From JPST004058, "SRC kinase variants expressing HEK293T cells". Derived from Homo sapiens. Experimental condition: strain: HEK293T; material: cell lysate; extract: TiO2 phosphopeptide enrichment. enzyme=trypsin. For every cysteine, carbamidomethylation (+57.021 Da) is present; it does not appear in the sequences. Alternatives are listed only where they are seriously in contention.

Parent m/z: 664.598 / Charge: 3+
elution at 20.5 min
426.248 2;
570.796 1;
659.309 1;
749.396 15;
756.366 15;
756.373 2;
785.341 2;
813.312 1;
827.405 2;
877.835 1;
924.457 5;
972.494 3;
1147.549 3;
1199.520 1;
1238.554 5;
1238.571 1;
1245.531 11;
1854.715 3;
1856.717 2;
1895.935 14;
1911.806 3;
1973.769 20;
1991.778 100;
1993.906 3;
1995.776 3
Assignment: HTGERPFVCDY[+79.9663]EGCGK
Match probability: 0.60
Measured neutral mass: 1990.772 Da
Peak annotations: {"b8": 924.46, "b10": 1199.52, "y15": 1854.72, "p": 1991.78}